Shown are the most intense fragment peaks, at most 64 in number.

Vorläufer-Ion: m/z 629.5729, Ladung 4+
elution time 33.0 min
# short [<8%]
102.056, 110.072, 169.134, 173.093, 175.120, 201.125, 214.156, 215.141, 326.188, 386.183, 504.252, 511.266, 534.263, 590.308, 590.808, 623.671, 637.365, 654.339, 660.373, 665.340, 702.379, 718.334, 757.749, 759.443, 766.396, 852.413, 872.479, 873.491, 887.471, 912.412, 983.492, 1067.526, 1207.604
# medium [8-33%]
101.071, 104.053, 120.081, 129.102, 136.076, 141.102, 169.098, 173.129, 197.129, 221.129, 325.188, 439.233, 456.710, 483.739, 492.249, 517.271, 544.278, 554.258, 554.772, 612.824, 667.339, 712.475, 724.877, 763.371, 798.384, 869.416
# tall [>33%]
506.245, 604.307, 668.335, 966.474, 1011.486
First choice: TFHNAFHGVPVQITPAMLDTYR
Match confidence: near certain, 99%
Mods: none; Formula: C115H171N31O31S; Monoisotopic mass: 2514.2478 Da; Precursor error: +5.8 ppm; Matched intensity: 78%; Stretches of unproven order: T1-H3, N4-F6, H7-G8, T20-Y21
Explained peaks: 175.120 y1 +R; 439.233 y3 +TY; 554.258 y4 +D; 667.339 y5 +L; 798.384 y6 +M; 869.416 y7 +A; 966.474 y8 +P; 483.739 y8 2+; 1067.526 y9 +T; 534.263 y9 2+; 590.808 y10 2+ +I; 386.183 b3 +TFH; 718.334 b6 +NAF; 912.412 b8 +HG; 456.710 b8 2+; 1011.486 b9 +V; 506.245 b9 2+; 554.772 b10 2+ +P; 1207.604 b11 +V; 604.307 b11 2+; 668.335 b12 2+ +Q; 724.877 b13 2+ +I; 517.271 b14 3+ +T; 766.396 b14-H2O 2+; 221.129 a2; 983.492 a9; 141.102 internal-PA-CO; 169.098 internal-PA; 169.134 internal-VP-CO; 197.129 internal-VP; 215.141 internal-IT; 325.188 internal-PVQ; 101.071 Q immonium; 104.053 M immonium; 110.072 H immonium; 120.081 F immonium; 136.076 Y immonium

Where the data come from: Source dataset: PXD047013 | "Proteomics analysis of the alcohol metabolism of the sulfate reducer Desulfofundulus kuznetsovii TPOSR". The analysed material came from Desulfofundulus sp. TPOSR. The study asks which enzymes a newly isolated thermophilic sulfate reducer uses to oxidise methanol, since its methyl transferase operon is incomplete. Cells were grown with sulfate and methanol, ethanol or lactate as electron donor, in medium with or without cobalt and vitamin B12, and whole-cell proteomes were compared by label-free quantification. The sample: strain: TPOSR (DSM 110707); genome: GCF_011393055.1; material: cells; treatment: lactate (20 mM) as electron donor; time: mid-exponential phase. The digestion used trypsin. Instrument: Orbitrap Exploris 480; fragmentation: HCD.